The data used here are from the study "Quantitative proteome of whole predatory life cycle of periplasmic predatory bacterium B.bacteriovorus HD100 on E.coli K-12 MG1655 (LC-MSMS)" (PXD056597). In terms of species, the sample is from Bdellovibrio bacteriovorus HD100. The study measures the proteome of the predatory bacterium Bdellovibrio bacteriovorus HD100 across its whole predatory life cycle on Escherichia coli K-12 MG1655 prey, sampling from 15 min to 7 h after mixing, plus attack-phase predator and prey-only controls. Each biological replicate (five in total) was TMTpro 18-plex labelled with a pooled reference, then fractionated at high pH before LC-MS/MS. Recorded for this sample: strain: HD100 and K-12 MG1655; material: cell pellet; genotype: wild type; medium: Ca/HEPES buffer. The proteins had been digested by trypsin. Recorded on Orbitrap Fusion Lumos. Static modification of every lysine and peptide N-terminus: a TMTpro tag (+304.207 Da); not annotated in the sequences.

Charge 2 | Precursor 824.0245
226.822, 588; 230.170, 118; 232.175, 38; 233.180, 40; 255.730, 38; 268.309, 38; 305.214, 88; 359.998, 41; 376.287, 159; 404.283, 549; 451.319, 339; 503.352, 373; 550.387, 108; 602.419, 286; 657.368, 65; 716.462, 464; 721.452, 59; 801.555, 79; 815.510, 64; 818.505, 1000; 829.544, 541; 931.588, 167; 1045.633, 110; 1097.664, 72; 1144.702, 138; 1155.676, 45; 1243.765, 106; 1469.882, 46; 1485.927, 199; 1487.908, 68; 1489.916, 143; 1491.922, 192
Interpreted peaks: intact tag at 305.21; a1 at 376.29; b1 at 404.28; y1 at 451.32; b2 at 503.35; y2 at 550.39; b3 at 602.42; b4 at 716.46; y4 at 721.45; a5 at 801.56; p-NH3 2+ at 815.51; y5 at 818.51; b5 at 829.54; y6 at 931.59; y7 at 1045.63; b8 at 1097.66; y8 at 1144.70; y9 at 1243.77
What it could be:
#1 VVVNLPGNVK: 99%
Mods: only the fixed ones; Chemical formula: C63[13C]14H133N15[15N]4O19; Calculated monoisotopic mass: 1646.0376 Da; Error: -1.9 ppm; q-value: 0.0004; Protein match: Uncharacterized protein (Bd0718, Q6MPX1); Residues: 155-164; Protein's organism: Bdellovibrio bacteriovorus; Observed mass: 1646.034 Da